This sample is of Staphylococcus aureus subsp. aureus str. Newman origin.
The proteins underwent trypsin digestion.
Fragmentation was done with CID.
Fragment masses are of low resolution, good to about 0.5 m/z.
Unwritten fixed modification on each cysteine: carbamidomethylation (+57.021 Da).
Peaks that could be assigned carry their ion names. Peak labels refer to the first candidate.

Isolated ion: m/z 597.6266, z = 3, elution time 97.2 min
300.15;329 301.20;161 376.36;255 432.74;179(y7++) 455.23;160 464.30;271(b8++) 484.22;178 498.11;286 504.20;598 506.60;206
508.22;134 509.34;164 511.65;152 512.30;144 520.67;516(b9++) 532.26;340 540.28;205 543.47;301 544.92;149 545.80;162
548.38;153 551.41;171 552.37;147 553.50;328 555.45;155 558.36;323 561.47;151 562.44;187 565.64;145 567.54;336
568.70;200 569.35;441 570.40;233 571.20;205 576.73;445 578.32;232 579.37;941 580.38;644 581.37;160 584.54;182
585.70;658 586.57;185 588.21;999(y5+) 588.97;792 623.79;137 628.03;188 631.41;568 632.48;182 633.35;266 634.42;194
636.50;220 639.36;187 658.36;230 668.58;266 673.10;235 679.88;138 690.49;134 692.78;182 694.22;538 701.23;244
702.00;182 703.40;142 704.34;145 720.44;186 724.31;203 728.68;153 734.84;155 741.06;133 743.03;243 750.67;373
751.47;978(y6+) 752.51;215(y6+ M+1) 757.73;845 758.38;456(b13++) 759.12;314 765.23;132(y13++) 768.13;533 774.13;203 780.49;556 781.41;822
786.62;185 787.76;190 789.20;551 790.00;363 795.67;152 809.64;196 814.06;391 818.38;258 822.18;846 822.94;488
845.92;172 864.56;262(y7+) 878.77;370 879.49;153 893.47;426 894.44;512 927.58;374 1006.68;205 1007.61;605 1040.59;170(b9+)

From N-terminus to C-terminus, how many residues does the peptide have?
Length: 15 residues.

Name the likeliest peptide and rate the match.
DM[+15.9949]HIDDALLYQAIEK, 0.99

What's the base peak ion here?
The ion y5+ accounts for m/z 588.21: the last 5 residues (QAIEK), charge 1+.

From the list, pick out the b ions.
b8, b9 and b13.

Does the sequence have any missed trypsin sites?
There are none.

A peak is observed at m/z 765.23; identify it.
The signal at m/z 765.23 corresponds to y13++, namely the last 13 residues (HIDDALLYQAIEK), charge 2+.